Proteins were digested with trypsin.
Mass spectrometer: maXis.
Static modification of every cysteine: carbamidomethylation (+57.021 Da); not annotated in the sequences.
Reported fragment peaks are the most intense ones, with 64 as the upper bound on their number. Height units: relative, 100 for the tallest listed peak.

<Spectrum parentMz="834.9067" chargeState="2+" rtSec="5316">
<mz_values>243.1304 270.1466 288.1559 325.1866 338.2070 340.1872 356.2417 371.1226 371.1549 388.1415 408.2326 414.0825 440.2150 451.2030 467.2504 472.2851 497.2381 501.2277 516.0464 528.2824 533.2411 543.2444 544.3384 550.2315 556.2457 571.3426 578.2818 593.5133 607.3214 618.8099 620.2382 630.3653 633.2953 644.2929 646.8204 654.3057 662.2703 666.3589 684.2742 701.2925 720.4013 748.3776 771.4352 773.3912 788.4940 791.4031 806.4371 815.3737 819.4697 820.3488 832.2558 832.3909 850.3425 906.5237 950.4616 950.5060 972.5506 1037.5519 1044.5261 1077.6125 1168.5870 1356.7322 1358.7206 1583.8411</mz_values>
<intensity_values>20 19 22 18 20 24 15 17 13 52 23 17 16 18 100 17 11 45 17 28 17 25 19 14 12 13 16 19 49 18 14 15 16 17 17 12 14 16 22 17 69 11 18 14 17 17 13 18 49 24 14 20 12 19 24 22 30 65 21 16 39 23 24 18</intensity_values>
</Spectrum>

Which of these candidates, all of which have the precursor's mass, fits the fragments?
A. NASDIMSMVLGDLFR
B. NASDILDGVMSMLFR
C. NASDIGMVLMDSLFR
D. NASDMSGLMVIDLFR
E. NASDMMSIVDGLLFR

A
For the b and y ions, the match counts are 9 for A, 3 for B, 3 for C, 1 for D and 4 for E.

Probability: 0.99
Ions assigned:
b4-NH3+: 371.1226
b4+: 388.1415
y8-NH3++: 467.2504
b5+: 501.2277
y5+: 607.3214
b7-H2O+: 701.2925
y6+: 720.4013
y7+: 819.4697
b8+: 850.3425
y8+: 950.5060
y9+: 1037.5519
y10+: 1168.5870